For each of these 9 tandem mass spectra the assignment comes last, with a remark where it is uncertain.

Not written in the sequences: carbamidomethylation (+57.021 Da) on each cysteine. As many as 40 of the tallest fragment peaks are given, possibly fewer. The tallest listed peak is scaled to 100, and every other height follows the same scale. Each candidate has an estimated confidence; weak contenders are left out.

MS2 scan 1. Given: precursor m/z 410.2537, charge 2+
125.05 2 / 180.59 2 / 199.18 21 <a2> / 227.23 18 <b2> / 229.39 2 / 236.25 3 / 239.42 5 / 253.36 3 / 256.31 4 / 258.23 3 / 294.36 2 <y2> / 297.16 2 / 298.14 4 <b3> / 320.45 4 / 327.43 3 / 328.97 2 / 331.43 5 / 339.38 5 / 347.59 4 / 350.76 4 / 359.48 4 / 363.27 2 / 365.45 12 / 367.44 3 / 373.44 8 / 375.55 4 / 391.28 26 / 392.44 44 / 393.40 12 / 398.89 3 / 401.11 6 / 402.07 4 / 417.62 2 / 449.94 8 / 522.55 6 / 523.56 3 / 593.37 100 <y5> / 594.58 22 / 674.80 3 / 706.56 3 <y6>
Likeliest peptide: LIAQ[Deamidated]VFK
ID confidence: favoured, 80%
Alternatives: LLAFLDK, outside chance, 15%

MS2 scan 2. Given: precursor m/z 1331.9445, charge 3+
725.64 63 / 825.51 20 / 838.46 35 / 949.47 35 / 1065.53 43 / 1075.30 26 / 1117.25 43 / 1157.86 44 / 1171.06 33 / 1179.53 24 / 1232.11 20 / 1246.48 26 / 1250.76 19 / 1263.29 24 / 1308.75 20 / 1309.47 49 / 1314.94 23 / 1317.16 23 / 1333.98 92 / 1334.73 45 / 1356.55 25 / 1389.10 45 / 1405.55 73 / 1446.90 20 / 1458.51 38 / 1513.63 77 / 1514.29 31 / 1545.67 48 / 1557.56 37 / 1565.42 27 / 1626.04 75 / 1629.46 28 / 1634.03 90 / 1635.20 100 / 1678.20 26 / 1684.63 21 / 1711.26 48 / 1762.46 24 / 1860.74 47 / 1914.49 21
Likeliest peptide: not identified

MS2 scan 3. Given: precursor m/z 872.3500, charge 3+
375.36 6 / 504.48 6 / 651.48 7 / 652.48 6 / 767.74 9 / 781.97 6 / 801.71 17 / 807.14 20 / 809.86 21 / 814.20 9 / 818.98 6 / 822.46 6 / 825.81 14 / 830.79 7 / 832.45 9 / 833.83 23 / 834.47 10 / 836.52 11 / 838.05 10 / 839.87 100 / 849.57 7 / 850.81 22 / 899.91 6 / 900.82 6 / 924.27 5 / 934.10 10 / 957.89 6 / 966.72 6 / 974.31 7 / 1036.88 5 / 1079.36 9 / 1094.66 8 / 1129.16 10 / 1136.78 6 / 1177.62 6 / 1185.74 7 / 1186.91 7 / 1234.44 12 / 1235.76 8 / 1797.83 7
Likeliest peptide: not identified

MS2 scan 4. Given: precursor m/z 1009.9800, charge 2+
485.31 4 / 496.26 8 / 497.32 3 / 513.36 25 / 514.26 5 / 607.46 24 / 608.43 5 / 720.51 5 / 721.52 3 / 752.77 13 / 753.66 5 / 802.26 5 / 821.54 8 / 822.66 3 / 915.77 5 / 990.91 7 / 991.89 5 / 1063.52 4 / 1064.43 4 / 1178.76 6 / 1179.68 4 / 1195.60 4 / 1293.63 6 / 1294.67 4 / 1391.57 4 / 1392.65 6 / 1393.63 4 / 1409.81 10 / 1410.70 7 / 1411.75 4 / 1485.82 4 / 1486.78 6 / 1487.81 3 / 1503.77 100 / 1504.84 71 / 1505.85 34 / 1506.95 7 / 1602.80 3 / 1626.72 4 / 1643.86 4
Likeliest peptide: unassigned

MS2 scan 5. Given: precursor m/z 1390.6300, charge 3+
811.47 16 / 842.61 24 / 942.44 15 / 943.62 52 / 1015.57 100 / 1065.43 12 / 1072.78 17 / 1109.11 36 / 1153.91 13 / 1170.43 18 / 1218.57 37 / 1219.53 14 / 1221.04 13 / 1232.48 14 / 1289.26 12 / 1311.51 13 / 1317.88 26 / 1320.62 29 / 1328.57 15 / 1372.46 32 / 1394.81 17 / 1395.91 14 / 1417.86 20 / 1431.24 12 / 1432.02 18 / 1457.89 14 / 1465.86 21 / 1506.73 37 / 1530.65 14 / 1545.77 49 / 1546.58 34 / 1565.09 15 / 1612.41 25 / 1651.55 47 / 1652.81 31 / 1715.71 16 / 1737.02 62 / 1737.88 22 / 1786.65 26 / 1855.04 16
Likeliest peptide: unassigned

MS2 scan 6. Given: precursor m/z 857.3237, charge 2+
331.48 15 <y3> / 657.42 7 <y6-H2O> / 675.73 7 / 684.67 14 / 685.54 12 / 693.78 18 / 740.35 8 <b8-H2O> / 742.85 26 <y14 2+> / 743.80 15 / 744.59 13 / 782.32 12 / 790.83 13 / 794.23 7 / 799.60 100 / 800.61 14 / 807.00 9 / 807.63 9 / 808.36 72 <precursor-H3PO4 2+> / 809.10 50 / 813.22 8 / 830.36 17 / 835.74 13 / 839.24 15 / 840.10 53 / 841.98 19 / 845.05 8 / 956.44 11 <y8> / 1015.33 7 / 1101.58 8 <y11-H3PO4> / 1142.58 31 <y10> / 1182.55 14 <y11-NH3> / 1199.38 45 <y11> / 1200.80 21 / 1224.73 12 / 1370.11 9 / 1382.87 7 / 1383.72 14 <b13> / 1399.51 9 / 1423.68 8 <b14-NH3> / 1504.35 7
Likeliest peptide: NDN[Deamidated]GIGGENS[Phospho]NDDGVR
ID confidence: secure, 98%
Theoretical neutral mass: 1712.6275 Da
Residues whose order the peaks leave open: N1-D2, N3-I5, G7-E8, N9-D13, G14-R16

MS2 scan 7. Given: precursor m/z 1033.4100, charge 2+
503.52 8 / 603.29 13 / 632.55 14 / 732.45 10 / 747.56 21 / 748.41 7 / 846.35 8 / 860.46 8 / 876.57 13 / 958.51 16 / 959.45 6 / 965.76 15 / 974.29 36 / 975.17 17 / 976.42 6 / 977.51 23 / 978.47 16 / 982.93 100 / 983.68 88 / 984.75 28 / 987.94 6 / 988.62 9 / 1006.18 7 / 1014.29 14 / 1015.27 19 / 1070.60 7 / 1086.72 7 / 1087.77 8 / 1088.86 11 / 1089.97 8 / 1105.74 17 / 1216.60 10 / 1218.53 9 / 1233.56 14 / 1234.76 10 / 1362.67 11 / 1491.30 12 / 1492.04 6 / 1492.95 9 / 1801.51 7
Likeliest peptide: no peptide assigned

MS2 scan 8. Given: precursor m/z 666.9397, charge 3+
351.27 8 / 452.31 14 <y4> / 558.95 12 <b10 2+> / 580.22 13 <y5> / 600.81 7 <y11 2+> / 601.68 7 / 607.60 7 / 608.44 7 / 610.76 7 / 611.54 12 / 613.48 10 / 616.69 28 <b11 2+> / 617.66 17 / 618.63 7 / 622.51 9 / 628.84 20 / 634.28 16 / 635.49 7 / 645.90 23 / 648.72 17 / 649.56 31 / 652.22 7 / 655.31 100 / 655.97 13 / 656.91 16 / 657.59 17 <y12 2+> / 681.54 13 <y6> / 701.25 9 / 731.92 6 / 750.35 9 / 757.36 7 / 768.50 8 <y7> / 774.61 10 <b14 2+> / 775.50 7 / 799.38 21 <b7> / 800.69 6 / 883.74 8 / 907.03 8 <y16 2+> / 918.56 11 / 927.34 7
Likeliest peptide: ADS[Phospho]FKGISDDDSTQTGM[Oxidation]K
ID confidence: probable, 95%
Alternatives: ADSFKGIS[Phospho]DDDSTQTGM[Oxidation]K, outside chance, 5%
Localization is not certain.
Theoretical neutral mass: 1997.7925 Da
Residues whose order the peaks leave open: A1-D2, S3-G6, S8-D10, T15-K18

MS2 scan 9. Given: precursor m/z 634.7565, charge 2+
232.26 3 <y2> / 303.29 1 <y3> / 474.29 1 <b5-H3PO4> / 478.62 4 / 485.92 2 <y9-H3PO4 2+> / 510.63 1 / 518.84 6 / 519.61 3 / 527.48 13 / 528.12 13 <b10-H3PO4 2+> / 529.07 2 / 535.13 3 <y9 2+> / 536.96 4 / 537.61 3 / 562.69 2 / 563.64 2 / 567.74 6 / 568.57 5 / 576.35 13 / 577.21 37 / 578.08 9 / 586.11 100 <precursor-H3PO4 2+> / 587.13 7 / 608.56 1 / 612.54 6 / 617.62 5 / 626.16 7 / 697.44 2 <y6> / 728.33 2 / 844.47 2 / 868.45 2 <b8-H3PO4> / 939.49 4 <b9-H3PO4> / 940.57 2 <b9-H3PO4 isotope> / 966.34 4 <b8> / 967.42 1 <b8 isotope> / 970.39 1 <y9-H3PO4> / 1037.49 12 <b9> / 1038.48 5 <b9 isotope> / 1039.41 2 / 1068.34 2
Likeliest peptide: SLGS[Phospho]FRS[Phospho]AAN[Deamidated]V-[Amidated]
ID confidence: favoured, 70%
Alternatives: S[Phospho]LGSFRS[Phospho]AAN[Deamidated]V-[Amidated], outside chance, 25%
Localization is not certain.

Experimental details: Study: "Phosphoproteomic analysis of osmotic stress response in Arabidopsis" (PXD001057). Species sampled: Arabidopsis thaliana. Seedlings grown in liquid culture 10 d with 14N or 15N nitrogen; mixed 1:1 (treated/control); soluble proteins methanol/chloroform precipitated, trypsin digested, SCX fractionated, TiO2 phosphopeptide enrichment, LC-MS/MS on LTQ Orbitrap. The instrument in this experiment was LTQ Orbitrap. The fragment scans are low resolution (about ±0.5 m/z).